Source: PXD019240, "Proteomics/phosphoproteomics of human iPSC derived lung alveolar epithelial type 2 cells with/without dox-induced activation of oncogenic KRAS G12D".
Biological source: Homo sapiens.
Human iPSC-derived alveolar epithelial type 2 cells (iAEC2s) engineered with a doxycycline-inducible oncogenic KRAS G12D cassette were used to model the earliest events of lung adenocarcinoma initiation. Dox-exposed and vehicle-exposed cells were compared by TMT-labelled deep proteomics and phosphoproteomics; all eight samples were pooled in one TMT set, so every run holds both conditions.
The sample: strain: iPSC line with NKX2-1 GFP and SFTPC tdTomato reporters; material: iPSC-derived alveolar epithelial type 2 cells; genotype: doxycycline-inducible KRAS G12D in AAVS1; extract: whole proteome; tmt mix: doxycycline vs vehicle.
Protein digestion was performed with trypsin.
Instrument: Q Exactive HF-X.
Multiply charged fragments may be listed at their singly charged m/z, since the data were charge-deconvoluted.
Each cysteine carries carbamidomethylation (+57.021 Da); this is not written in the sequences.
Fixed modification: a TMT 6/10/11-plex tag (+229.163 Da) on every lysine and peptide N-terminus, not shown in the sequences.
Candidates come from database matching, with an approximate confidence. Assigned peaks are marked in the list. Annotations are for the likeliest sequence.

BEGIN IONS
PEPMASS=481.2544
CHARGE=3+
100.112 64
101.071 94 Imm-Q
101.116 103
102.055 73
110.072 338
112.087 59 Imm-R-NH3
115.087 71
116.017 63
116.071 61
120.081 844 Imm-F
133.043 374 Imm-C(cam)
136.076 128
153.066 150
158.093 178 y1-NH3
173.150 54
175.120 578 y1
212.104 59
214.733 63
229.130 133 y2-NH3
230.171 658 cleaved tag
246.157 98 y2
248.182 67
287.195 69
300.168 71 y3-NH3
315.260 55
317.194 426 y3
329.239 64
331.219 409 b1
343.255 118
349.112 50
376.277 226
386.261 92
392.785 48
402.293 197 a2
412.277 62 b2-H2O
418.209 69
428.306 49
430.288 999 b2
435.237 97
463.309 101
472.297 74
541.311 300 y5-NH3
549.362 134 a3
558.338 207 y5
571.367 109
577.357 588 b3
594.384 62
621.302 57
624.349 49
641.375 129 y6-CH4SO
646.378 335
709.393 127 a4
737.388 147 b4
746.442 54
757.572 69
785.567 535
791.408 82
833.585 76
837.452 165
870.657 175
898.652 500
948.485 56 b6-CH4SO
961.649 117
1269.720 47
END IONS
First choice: TVFCM[Oxidation]QLAAR [0.99]
Modified residues: oxidation on M5; Monoisotopic mass: 1440.7420 Da; Explained intensity: 59%; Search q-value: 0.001; Stretches of unproven order: Q6-L7